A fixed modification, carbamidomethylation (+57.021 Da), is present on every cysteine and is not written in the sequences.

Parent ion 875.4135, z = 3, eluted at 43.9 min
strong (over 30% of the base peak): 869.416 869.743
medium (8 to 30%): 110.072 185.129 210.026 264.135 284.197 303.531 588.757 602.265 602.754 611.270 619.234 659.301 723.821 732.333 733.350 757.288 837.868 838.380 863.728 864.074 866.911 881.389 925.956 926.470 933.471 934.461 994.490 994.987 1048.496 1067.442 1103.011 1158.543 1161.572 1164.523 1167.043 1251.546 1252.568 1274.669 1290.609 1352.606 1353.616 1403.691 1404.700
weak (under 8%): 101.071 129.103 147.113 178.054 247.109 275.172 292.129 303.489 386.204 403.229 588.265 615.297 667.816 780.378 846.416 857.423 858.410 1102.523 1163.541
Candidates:
#1 QYETDHPNVHIELDSLNTDQQK	99%
PTMs: none
Chemical formula: C111H170N32O42
Share of listed intensity explained: 65%
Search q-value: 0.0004
Protein: Extracellular solute-binding protein (KB449_27275, A0ABT6TPD2)
Observed mass: 2623.219 Da
Order not shown by the fragments: Q1-Y2, T4-D5, P7-H10, N17-D19
Annotation: 147.113 is y1; 275.172 is y2; 403.229 is y3; 733.350 is y6; 846.416 is y7; 933.471 is y8; 1048.496 is y9; 1161.572 is y10; 1290.609 is y11; 1403.691 is y12; 925.956 is y16++; 994.490 is y17++; 1102.523 is y19++; 1167.043 is y20++; 292.129 is b2; 611.270 is b10++; 667.816 is b11++; 732.333 is b12++; 129.103 is y1-H2O; 386.204 is y3-NH3; 1158.543 is y20-NH3++; 619.234 is b5-H2O; 757.288 is b6-NH3; 1067.442 is b9-NH3; 602.265 is b10-H2O++; 602.754 is b10-NH3++; 659.301 is b11-NH3++; 723.821 is b12-NH3++; 837.868 is b14-NH3++; 881.389 is b15-NH3++; 1103.011 is b19-NH3++; 101.071 is a1; 264.135 is a2; 869.416 is p-H2O+++; 869.743 is p-NH3+++; 110.072 is immonium H; 994.987 is y17++ 13C; 1404.700 is y12 13C

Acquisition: The sample was taken from Cohnella sp. Sample details: strain: 56 VKM B-36720; genome: JAZDQE000000000; material: culture supernatant (secretome); extract: in-gel tryptic digest. Protease for the digest: trypsin. Fragment spectra were generated by HCD and measured on Q Exactive HF.